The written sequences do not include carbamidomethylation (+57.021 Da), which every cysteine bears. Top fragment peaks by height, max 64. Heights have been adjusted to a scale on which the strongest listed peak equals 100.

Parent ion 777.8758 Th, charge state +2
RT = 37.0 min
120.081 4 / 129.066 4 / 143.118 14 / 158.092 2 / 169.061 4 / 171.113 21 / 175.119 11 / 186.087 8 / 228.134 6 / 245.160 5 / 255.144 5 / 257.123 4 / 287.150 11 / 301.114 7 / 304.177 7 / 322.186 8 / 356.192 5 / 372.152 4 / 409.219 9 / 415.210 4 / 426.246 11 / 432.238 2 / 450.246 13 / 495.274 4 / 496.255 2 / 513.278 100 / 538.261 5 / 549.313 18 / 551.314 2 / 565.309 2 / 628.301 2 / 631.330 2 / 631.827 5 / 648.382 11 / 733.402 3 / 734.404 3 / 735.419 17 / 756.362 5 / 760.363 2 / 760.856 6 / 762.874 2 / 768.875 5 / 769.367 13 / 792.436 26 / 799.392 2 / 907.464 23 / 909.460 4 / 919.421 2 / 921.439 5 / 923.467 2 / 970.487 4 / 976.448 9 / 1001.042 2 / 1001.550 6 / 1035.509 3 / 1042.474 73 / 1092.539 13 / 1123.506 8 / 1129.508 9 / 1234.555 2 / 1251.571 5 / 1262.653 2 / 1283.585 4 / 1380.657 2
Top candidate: FRQFGYQDSPGPR [very strong, 99%]
Mass error: -0.3 ppm
Residues whose order the peaks leave open: F1-R2, P10-G11
Annotation: 120.081 = immonium F; 158.092 = y1-NH3; 175.119 = y1; 255.144 = y2-NH3; 287.150 = b2-NH3; 304.177 = b2; 409.219 = y4-NH3; 415.210 = b3-NH3; 426.246 = y4; 432.238 = b3; 495.274 = y5-H2O; 496.255 = y5-NH3; 513.278 = y5; 628.301 = y6; 756.362 = y7; 768.875 = parent-H2O++; 769.367 = parent-NH3++; 799.392 = b6; 919.421 = y8; 976.448 = y9; 1042.474 = b8; 1123.506 = y10; 1129.508 = b9; 1234.555 = y11-NH3; 1251.571 = y11; 1283.585 = b11

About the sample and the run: The sample originates from Homo sapiens. Digest: trypsin. Peptides were fragmented with HCD.